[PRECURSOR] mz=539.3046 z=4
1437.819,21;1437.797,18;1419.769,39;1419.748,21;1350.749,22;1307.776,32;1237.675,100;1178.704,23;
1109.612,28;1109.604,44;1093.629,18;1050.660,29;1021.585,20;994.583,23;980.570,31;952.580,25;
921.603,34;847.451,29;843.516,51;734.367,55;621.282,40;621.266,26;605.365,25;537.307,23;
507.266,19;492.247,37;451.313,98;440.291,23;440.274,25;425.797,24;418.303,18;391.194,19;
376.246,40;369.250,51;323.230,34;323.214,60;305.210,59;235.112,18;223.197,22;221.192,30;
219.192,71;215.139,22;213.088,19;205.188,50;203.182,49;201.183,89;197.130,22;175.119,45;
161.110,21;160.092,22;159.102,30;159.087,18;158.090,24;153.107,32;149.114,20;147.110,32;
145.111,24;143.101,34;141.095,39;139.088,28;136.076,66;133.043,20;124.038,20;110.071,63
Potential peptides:
#1 (itraq8)-K(itraq8)LAEQELIETSER | 0.98
Modified residues: an iTRAQ 8-plex tag on the N-terminus and an iTRAQ 8-plex tag on K1; Error: -12.1 ppm; Bonds covered: 6 of 12; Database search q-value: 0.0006; Measured neutral mass: 2153.189 Da
Marked peaks:
cleaved tag: 305.210
y6: 734.367
y1: 175.119
y5: 621.282
b6: 1307.776
y7: 847.451
b2(2+): 425.797
y1-NH3: 158.090
y3: 391.194

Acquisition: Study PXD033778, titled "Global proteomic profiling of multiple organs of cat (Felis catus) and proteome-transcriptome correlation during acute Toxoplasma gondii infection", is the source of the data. Taxonomy: Felis catus. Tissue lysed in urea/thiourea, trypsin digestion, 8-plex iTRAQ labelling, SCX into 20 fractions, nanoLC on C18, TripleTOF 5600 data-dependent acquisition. Recorded for this sample: time: 7 days post-infection. The peptides result from digestion with trypsin. Instrument = TripleTOF 5600.